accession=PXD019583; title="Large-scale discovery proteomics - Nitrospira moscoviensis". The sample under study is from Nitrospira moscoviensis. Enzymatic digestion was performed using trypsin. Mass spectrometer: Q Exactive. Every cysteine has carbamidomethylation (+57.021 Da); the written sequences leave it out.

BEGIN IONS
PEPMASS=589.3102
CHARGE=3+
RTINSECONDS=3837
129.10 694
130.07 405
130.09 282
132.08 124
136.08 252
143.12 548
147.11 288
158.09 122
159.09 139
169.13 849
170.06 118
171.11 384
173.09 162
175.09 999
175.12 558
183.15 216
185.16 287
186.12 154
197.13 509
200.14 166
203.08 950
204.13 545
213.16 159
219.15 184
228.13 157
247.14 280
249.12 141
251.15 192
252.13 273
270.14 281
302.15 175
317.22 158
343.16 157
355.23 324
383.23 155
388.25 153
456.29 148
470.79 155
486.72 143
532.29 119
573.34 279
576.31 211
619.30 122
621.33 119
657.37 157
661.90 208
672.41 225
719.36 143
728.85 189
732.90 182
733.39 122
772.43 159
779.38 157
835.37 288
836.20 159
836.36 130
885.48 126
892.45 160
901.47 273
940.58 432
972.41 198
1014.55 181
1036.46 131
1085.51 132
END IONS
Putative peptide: MAVLAEHLNDVGQALGK, very high
Formula: C76H128N22O24S | Intensity explained: 38% | Cleavages seen: 11 of 16 | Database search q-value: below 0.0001 | Protein's organism: Nitrospira moscoviensis | Stretches of unproven order: M1-A2, L4-E6, N9-D10, G12-Q13
Peak assignments: 175.09: a2+; 203.08: b2+; 129.10: y1-H2O+; 204.13: y2+; 355.23: internal AVLA; 147.11: y1+; 130.09: y1-NH3+; 573.34: y6+; 901.47: y9+; 672.41: y7+; 576.31: y11++; 732.90: y14++; 1014.55: y10+; 302.15: b3+; 317.22: y3+; 343.16: internal LND; 186.12: y2-H2O+; 388.25: y4+